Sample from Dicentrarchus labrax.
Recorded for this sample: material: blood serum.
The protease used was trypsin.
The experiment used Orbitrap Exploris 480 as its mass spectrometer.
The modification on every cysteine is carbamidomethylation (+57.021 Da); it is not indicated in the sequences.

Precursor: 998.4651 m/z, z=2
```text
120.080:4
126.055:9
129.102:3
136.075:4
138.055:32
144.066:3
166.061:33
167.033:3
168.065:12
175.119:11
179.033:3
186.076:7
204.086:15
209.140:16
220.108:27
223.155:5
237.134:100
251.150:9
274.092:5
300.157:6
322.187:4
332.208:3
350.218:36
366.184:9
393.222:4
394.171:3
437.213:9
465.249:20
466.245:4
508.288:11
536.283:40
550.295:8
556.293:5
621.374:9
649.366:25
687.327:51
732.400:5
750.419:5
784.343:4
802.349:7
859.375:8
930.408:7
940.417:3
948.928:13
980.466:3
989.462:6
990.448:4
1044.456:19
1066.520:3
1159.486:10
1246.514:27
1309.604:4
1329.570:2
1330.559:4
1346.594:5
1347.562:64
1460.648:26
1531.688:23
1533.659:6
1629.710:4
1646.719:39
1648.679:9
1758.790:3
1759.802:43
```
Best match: VHLDAITSDNAGN[Deamidated]MYAFR
Conf.: very strong, 99%
Not ruled out: none close
Modifications: deamidation on N13 | Molecular formula: C86H130N24O29S | Calculated mass: 1994.9156 Da | Precursor mass error: +0.0 ppm | Explained intensity: 76% | Cleavages seen: 17 of 17 | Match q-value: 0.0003 | Order not fixed by the main ion series: none
Assignments: 175.119 y1, 322.187 y2, 393.222 y3, 556.293 y4, 687.327 y5, 802.349 y6, 859.375 y7, 930.408 y8, 1044.456 y9, 1159.486 y10, 1246.514 y11, 1347.562 y12, 1460.648 y13, 1531.688 y14, 1646.719 y15, 1759.802 y16, 948.928 y17^2+, 237.134 b2, 350.218 b3, 465.249 b4, 536.283 b5, 649.366 b6, 750.419 b7, 1066.520 b10, 1309.604 b13, 1329.570 y12-H2O, 940.417 y17-NH3^2+, 332.208 b3-H2O, 732.400 b7-H2O, 209.140 a2, 508.288 a5, 621.374 a6, 989.462 prec-H2O^2+, 223.155 HL-CO internal, 251.150 HL internal, 300.157 LDA internal, 437.213 HLDA internal, 120.080 F immonium, 136.075 Y immonium